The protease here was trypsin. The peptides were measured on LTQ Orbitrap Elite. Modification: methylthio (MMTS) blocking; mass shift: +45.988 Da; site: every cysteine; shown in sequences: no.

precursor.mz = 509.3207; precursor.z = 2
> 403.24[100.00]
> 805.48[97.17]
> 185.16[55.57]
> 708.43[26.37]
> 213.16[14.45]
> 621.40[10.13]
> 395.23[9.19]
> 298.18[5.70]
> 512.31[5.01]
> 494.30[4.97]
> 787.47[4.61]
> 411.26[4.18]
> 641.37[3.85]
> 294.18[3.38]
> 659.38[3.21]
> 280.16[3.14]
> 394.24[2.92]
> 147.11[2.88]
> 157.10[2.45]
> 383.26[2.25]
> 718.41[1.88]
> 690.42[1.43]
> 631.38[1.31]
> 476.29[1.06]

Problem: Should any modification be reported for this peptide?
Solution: None.

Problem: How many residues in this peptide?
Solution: Residues: 9.

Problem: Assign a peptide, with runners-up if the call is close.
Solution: VIPSLLTFK
Probability correct: 0.99

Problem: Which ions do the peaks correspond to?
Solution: 147.11 = y1+ +K | 294.18 = y2+ +F | 395.23 = y3+ +T | 621.40 = y5+ +LL | 708.43 = y6+ +S | 805.48 = y7+ +P | 403.24 = y7++ | 213.16 = b2+ +VI | 690.42 = y6-H2O+ | 787.47 = y7-H2O+ | 394.24 = y7-H2O++ | 280.16 = int. IPS-H2O | 298.18 = int. IPS | 411.26 = int. IPSL | 512.31 = int. PSLLT | 659.38 = int. PSLLTF

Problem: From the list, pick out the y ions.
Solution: y1, y2, y3, y5, y6 and y7.